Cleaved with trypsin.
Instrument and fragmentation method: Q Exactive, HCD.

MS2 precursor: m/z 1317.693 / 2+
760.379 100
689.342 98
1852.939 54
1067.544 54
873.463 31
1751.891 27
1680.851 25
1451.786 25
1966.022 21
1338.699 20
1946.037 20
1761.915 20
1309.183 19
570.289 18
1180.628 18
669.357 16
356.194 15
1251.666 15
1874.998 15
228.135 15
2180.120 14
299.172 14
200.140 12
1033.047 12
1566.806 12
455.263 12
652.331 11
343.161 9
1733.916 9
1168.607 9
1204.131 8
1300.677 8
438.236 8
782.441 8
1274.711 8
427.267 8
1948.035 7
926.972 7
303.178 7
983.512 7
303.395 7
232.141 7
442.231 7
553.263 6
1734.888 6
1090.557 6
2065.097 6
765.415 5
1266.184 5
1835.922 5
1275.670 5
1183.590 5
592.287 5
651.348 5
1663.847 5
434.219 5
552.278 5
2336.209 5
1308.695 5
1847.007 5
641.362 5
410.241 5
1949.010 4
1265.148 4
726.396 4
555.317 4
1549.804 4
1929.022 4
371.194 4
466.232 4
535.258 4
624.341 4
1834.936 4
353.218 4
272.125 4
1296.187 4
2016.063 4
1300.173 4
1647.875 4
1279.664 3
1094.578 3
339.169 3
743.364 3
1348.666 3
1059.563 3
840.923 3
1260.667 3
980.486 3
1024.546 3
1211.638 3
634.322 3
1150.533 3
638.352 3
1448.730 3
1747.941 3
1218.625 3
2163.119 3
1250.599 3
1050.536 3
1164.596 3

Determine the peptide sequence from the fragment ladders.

The precursor ion at m/z 1317.693 carries charge 2+, so its neutral mass is 2633.371 Da.

Series: y; read from: C-terminus; start: water plus a proton (19.018):
y2 232.141: +213.123 = possibly G + R, or N + V (order not shown)
y3 303.178: +71.037 = A
y4 434.219: +131.041 = M
y6 592.287: +158.068 = possibly A + S, or G + T (order not shown)
y7 689.342: +97.055 = P
y8 760.379: +71.037 = A
y9 873.463: +113.084 = L/I
y10 1067.544: +194.081 = H(+57.02)
y11 1180.628: +113.084 = L/I
y12 1251.666: +71.038 = A
y13 1338.699: +87.033 = S
y14 1451.786: +113.087 = L/I
y15 1566.806: +115.020 = D
y16 1680.851: +114.045 = N
y17 1751.891: +71.040 = A
y18 1852.939: +101.048 = T
y19 1966.022: +113.083 = L/I
y20 2065.097: +99.075 = V
y21 2180.120: +115.023 = D
y? 2336.209: +156.089 = possibly R, or G + V (order not shown)
Gap from the last y ion to MH+: 298.17 = a gap, not read here

b series, read from the N-terminus, beginning at a proton (1.007):
b2 228.135: +227.128 = possibly A + R, or L/I + N, or Q + V (order not shown)
b3 299.172: +71.037 = A
b4 356.194: +57.022 = G
b5 455.263: +99.069 = V
b6 570.289: +115.026 = D
b7 669.357: +99.068 = V
b8 782.441: +113.084 = L/I
b? 1183.590: +401.149 = a gap, not read here
b? 1761.915: +578.325 = a gap, not read here
b? 1874.998: +113.083 = L/I
b? 1946.037: +71.039 = A

Result: <227.128>AGVDVLTANDLSALH[Carbamidomethyl]LAP<158.068>MA<213.123>, incomplete where a mass is shown. L = Leu or Ile.

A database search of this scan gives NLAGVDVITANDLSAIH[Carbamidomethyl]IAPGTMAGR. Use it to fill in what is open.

227.128 Da is NL, whose residues add up to 227.127.
158.068 Da is GT, whose residues add up to 158.069.
213.123 Da is GR, whose residues add up to 213.123.
Peptide mass: 2633.360 Da (calculated).

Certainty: 0.90
Peak assignments:
200.140,a2
228.135,b2
232.141,y2
272.125,internal-GVD
299.172,b3
303.178,y3
339.169,b4-NH3
343.161,internal-NDL
356.194,b4
371.194,internal-GVDV
427.267,a5
434.219,y4
438.236,b5-NH3
455.263,b5
552.278,b6-H2O
553.263,b6-NH3
570.289,b6
592.287,y6
641.362,a7
651.348,b7-H2O
652.331,b7-NH3
669.357,b7
689.342,y7
726.396,y14(2+)
760.379,y8
765.415,b8-NH3
782.441,b8
840.923,y16(2+)
873.463,y9
926.972,y18(2+)
983.512,y19(2+)
1033.047,y20(2+)
1067.544,y10
1090.557,y21(2+)
1168.607,y23(2+)
1180.628,y11
1183.590,b12
1204.131,y24(2+)
1251.666,y12
1260.667,y25(2+)
1279.664,b13-NH3
1308.695,p-H2O(2+)
1309.183,p-NH3(2+)
1338.699,y13
1451.786,y14
1566.806,y15
1680.851,y16
1733.916,a17
1751.891,y17
1761.915,b17
1834.936,y18-H2O
1835.922,y18-NH3
1847.007,a18
1852.939,y18
1874.998,b18
1929.022,b19-NH3
1946.037,b19
1949.010,y19-NH3
1966.022,y19
2065.097,y20
2180.120,y21
2336.209,y23